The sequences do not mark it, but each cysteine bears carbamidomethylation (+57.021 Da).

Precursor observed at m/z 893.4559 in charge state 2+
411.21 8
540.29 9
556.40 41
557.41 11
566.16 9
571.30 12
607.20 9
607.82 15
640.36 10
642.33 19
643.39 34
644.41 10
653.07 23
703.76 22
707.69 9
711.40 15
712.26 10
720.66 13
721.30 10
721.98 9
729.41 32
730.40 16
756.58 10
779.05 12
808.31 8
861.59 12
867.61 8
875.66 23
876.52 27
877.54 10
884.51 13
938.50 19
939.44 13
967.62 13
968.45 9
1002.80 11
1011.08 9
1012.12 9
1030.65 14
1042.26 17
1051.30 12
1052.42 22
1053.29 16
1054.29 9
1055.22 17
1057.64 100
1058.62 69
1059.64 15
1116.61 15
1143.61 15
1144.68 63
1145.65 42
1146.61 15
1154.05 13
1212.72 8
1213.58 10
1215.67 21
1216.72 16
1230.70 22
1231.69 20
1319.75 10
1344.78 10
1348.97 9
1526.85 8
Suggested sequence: AVAEAEASPGM[Oxidation]LSPAQIK
Probability correct: 98%
Monoisotopic mass: 1784.8979 Da
Error: -0.3 ppm
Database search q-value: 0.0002
Source protein: Uncharacterized protein (CHLRE_02g087600v5, A0A2K3E133)
Taxon: Chlamydomonas reinhardtii
Neutral mass: 1784.897 Da
Peak identities:
y5 556.40
y5 isotope 557.41
b6 571.30
b7 642.33
y6 643.39
y6 isotope 644.41
b8-H2O 711.40
b8 729.41
b8 isotope 730.40
y7 756.58
precursor-H2O++ 884.51
b11 1030.65
y10 1057.64
y10 isotope 1058.62
b12 1143.61
y11 1144.68
y11 isotope 1145.65
y12 1215.67
y12 isotope 1216.72
b13 1230.70
b13 isotope 1231.69
y13 1344.78
b16 or y15-H2O 1526.85

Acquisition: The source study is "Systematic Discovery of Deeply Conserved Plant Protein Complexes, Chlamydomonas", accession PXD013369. The biological material was derived from Chlamydomonas reinhardtii. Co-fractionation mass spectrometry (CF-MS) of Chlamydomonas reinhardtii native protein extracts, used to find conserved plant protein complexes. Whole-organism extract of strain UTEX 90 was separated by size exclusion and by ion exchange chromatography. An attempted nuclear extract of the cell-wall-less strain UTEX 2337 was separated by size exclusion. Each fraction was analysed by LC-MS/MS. Sample conditions: run type: fraction series; strain: UTEX 2337 (cell wall-less); material: whole cells; extract: nuclear extract (CelLytic PN kit); method: size exclusion fractionation (BioSep-SEC-s4000), Orbitrap Fusion; fraction: 27. The proteins were cleaved with trypsin. Expect fragment mass errors of up to 0.5 m/z.